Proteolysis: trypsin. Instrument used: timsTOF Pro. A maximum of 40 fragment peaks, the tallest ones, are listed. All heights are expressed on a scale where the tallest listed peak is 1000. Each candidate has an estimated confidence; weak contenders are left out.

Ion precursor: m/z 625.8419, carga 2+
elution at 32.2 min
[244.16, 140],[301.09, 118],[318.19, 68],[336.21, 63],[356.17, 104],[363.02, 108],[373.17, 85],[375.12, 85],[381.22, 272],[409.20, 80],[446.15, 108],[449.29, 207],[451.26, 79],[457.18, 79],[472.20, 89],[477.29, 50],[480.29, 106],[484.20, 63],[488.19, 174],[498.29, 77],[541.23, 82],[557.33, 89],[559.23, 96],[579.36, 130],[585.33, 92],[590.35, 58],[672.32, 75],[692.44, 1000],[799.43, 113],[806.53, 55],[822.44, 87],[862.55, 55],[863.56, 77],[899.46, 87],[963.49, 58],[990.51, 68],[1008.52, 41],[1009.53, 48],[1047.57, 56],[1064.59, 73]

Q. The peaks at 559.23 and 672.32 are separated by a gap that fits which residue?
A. For a gap of 113.09, the match is leucine or isoleucine (L/I), with residue mass 113.08.

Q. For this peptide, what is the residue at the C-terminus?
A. Lysine, K.

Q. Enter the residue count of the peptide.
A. It contains 12 residues.

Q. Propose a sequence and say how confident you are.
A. ADSDGIIVVHPK, probability 99%

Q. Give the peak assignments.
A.
| m/z | ion |
|---|---|
| 244.16 | y_2 |
| 381.22 | y_3 |
| 480.29 | y_4 |
| 579.36 | y_5 |
| 692.44 | y_6 |
| 862.55 | y_8 |
| 1064.59 | y_10 |
| 446.15 | b_5 |
| 559.23 | b_6 |
| 672.32 | b_7 |
| 1047.57 | y_10-NH3 |
| 541.23 | b_6-H2O |
| 373.17 | internal SDGI |
| 375.12 | internal DSDG |
| 449.29 | internal IVVH |

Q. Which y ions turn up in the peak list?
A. y2, y3, y4, y5, y6, y8 and y10.

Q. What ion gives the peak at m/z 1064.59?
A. The identity of the m/z 1064.59 peak is y_10: the last 10 residues (SDGIIVVHPK), charge 1+.

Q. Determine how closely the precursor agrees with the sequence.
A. theoretical_mz=625.8406; error=+2.1 ppm.